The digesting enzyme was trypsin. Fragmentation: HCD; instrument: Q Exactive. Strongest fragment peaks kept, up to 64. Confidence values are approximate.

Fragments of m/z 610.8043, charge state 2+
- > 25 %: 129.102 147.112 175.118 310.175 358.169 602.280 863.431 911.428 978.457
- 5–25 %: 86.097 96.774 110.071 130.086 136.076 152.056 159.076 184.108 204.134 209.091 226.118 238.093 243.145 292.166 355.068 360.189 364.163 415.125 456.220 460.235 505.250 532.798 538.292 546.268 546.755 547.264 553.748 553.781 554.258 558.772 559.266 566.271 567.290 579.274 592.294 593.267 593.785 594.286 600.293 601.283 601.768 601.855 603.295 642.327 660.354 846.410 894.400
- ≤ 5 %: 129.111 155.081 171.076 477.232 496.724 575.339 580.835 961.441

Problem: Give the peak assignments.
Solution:
147.112 y1+
310.175 y2+
579.274 y5+
863.431 y7+
978.457 y8+
553.781 y9++
243.145 b2+
358.169 b3+
642.327 b5+
911.428 b8+
456.220 b8++
129.102 y1-H2O+
130.086 y1-NH3+
292.166 y2-H2O+
846.410 y7-NH3+
961.441 y8-NH3+
226.118 b2-NH3+
894.400 b8-NH3+
155.081 PG internal
129.111 immonium R
136.076 immonium Y

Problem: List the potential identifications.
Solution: {"NKDQRPGDYK": "very strong, 99%"}